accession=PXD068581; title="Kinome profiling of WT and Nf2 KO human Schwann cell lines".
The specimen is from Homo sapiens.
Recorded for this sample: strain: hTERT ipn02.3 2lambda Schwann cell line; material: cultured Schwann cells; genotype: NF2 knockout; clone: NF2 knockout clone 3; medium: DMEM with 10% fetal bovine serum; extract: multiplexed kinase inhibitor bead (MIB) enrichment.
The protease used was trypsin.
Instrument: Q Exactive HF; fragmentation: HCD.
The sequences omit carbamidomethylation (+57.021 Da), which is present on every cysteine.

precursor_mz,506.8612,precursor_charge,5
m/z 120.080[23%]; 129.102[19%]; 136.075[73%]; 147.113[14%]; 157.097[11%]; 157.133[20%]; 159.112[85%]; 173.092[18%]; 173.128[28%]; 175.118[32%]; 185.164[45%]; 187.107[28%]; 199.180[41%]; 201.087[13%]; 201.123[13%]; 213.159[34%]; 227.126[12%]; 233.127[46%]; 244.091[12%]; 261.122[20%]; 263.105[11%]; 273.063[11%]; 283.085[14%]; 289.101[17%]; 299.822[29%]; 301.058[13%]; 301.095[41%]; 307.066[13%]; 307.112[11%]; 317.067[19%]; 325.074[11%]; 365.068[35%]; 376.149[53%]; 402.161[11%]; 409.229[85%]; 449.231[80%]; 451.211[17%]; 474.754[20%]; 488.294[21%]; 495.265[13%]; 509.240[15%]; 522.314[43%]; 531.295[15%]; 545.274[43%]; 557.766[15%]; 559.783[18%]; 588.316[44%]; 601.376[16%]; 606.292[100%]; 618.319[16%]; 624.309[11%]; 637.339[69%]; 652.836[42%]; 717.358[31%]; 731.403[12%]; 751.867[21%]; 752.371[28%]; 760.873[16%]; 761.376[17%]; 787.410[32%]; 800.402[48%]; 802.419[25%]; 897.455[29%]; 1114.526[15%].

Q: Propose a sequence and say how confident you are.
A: {"SVSQGHRPVINEESLPYDIPHR": "very high, 99%"}

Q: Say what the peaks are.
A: 159.11 a2 | 409.23 y3 | 449.23 y7²⁺ | 136.08 immonium Y | 637.34 y5 | 376.15 internal PYD | 800.40 y6 | 233.13 internal PY-CO | 185.16 internal VI-CO | 588.32 b11²⁺ | 545.27 b15³⁺ | 522.31 y4 | 652.84 b12²⁺ | 213.16 internal VI | 175.12 y1 | 717.36 b13²⁺ | 897.46 y7 | 299.82 y7³⁺ | 173.13 internal SL-CO | 187.11 b2 | 752.37 b7 | 751.87 b14-H2O²⁺ | 474.75 b9²⁺ | 261.12 internal PY | 761.38 b14²⁺+i | 760.87 b14²⁺ | 531.30 b10²⁺ | 201.12 internal SL | 244.09 internal NE